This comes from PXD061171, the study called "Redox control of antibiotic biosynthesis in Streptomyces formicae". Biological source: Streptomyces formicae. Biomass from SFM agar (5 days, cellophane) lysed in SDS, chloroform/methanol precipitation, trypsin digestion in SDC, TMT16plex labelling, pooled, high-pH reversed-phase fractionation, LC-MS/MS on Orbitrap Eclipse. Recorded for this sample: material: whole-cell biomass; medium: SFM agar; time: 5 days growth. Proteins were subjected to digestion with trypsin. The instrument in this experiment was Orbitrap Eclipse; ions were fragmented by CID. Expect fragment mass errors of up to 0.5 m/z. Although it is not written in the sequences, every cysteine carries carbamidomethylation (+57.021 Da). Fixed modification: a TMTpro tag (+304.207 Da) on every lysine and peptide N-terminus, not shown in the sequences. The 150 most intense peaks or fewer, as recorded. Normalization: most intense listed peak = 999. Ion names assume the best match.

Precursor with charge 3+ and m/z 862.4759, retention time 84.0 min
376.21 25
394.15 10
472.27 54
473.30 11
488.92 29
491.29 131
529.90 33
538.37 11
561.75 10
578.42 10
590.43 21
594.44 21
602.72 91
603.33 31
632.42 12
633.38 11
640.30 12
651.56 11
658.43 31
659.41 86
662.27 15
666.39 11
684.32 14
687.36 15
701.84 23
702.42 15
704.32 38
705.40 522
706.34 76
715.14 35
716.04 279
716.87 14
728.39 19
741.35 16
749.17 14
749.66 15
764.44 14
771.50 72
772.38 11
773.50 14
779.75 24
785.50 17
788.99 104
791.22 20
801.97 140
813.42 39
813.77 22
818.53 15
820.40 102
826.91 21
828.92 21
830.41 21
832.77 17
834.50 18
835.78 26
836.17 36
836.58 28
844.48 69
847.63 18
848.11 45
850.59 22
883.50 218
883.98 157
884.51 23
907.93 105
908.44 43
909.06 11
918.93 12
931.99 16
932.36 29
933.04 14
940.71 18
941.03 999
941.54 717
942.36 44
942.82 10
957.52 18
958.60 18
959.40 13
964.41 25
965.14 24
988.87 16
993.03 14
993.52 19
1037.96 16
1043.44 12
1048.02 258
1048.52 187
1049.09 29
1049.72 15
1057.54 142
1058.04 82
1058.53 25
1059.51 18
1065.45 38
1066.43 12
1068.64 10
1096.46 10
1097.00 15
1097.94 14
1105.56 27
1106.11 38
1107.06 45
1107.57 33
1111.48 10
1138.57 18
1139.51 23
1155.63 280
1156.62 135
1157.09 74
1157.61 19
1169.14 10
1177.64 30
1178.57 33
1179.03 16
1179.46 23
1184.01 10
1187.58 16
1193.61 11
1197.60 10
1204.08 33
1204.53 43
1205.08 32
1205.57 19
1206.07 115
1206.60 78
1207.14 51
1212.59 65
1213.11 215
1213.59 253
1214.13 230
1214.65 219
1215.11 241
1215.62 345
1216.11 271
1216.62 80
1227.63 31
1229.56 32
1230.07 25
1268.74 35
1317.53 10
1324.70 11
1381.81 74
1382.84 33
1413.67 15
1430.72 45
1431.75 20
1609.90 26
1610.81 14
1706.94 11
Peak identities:
- y4, 472.27
- y6 +GE, 658.43
- y7 +L, 771.50
- y10++ +TGE, 529.90
- y11 +P, 1155.63
- y12 +L, 1268.74
- y13 +L, 1381.81
- y15 +VE, 1609.90
- y16++ +R, 883.98
- y17++ +D, 941.03
- y19++ +VD, 1048.02
- y20++ +D, 1105.56
- b1 +A, 376.21
- b2 +D, 491.29
- b3 +V, 590.43
- b4 +D, 705.40
- b5 +D, 820.40
- b8 +RVE, 1204.53
- b8++, 602.72
- b9++ +L, 659.41
- b10 +L, 1430.72
- b10++, 716.04
- b14++, 907.93
- b17++ +LGE, 1058.04
- b18++ +V, 1107.06
- b20++ +VV, 1206.07
- y4 M+1, 473.30
- b4 M+1, 706.34
- y7 M+1, 772.38
- y13 M+1, 1382.84
- b10 M+1, 1431.75
- y15 M+1, 1610.81
Sequence: ADVDDRVELLPTGELGEVVVR
Chance of being right: 99%
Competing matches: nothing close
Modified residues: only the fixed ones
Elemental formula: C106[13C]7H190N28[15N]2O38
Calculated monoisotopic mass: 2584.4033 Da
Mass error: +1.0 ppm
Share of listed intensity explained: 40%
Bonds covered: 15 of 20
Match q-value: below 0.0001
Organism: Streptomyces formicae
Measured neutral mass: 2584.406 Da